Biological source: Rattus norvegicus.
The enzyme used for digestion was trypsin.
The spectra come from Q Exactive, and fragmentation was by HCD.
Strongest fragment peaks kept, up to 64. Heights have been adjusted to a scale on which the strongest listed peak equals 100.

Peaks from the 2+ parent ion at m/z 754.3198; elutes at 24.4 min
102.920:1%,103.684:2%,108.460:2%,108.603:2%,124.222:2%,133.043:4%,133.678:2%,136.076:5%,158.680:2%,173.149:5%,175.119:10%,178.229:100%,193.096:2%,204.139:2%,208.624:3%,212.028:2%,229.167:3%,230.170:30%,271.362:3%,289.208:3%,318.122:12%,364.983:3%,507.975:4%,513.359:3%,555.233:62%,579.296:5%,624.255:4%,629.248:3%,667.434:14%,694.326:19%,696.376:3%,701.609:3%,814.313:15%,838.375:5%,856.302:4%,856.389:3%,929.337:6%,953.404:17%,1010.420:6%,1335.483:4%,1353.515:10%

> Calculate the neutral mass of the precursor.
1506.625 Da. Working: subtract the proton mass 1.00728 from the m/z, then multiply by 2.

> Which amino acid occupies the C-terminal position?
R, arginine.

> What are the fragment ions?
y1 +R = 175.12, y4 +GYC(cam) = 555.23, y7 +SGN(deam) = 814.31, y8 +D = 929.34, b3 +(tmt)-SFD = 579.30, b4 +D = 694.33, b6 +SG = 838.38, b7 +N(deam) = 953.40, b8 +G = 1010.42, y2-NH3 = 318.12, a1 = 289.21, Imm-C(cam) = 133.04, Imm-Y = 136.08, cleaved tag = 230.17

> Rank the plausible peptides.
{"(tmt)-SFDDSGN(deam)GYC(cam)R": "very strong"}

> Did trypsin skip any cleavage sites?
No missed sites.

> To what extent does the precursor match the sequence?
The mass error is +0.2 ppm, as the calculated m/z is 754.3197.

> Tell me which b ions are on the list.
b3, b4, b6, b7 and b8.

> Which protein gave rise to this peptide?
Fatty acid synthase (Fasn, P12785), residues 214 to 224.